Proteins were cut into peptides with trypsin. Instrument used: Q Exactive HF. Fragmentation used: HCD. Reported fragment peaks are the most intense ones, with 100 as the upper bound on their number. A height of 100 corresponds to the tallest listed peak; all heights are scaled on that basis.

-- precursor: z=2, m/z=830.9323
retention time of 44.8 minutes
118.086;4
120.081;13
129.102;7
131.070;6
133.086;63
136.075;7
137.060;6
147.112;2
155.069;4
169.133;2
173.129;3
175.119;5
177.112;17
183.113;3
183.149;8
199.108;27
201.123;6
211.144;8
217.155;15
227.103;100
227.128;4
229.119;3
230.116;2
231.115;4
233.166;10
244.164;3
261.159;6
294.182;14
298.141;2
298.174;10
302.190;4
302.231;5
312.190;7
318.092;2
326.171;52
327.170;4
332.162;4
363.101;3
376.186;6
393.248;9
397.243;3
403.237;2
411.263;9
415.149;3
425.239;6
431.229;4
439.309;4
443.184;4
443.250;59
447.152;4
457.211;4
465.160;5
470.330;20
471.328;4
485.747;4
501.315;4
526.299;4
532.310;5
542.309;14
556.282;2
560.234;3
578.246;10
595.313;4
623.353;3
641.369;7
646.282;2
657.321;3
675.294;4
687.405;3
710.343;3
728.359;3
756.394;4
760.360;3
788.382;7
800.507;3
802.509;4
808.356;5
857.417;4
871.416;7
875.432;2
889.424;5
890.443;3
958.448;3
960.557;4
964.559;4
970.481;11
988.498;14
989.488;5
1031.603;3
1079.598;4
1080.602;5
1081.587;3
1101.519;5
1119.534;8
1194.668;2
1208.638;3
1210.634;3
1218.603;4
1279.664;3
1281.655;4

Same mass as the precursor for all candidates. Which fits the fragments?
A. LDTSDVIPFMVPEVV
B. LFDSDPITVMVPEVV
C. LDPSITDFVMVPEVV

Pick B, LFDSDPITVMVPEVV. How many b and y ions does each candidate match? 8 for A, 12 for B and 10 for C.

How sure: 99%
Peak assignments: 118.086: y(1) | 120.081: F immonium | 217.155: y(2) | 233.166: a(2) | 261.159: b(2) | 294.182: int(PIT-H2O) | 312.190: int(PIT) | 318.092: int(DSD) | 326.171: int(DPI) | 332.162: int(TVM) | 376.186: b(3) | 411.263: int(PITV) | 415.149: int(DSDP) | 425.239: y(4)-H2O | 431.229: int(TVMV) | 443.250: y(4) | 457.211: int(MVPE) | 465.160: int(FDSD) | 560.234: b(5)-H2O | 578.246: b(5) | 641.369: int(PITVMV) | 675.294: b(6) | 788.382: b(7) | 871.416: b(8)-H2O | 889.424: b(8) | 970.481: b(9)-H2O | 988.498: b(9) | 1101.519: b(10)-H2O | 1119.534: b(10) | 1218.603: b(11)